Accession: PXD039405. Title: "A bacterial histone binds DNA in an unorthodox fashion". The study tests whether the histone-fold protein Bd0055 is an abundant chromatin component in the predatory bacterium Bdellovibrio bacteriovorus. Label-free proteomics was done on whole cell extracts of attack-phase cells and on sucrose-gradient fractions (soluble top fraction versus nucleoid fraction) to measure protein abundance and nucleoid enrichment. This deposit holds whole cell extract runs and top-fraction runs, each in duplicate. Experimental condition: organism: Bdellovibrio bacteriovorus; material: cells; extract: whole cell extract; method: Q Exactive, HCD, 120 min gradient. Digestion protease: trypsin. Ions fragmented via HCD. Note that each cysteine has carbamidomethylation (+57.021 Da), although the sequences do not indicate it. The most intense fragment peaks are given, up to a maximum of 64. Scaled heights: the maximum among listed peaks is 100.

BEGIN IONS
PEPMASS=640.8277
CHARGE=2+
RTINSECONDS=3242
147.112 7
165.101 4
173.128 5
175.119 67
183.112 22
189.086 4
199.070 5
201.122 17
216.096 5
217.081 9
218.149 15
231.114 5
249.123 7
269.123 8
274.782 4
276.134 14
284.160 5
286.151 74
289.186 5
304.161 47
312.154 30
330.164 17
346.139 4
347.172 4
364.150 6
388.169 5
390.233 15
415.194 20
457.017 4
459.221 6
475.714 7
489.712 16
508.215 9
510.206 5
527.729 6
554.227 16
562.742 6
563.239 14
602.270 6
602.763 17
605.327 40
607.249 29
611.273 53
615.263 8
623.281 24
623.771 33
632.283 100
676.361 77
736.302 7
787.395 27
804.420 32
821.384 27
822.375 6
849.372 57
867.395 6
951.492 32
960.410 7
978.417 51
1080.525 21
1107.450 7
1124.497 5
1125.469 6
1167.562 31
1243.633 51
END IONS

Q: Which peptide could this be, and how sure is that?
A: ISEFQASQTAAK, probability 0.99

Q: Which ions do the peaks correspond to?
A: 147.11 y_1, 173.13 a_2, 183.11 b_2-H2O, 201.12 b_2, 218.15 y_2, 289.19 y_3, 312.15 b_3-H2O, 330.16 b_3, 346.14 SEF-H2O internal, 347.17 FQA internal, 364.15 SEF internal, 390.23 y_4, 415.19 QASQ internal, 459.22 b_4-H2O, 605.33 y_6, 676.36 y_7, 787.40 y_8-NH3, 804.42 y_8, 951.49 y_9, 1080.53 y_10, 1167.56 y_11

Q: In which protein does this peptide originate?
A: Uncharacterized protein (Bd0161, Q6MRC7, Bdellovibrio bacteriovorus), residues 217 to 228.

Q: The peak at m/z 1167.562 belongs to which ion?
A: The peak at m/z 1167.562 comes from y_11, that is, the last 11 residues (SEFQASQTAAK), charge 1+.

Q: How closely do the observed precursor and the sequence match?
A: Theoretical m/z = 640.8277, thus error = 0.0 ppm.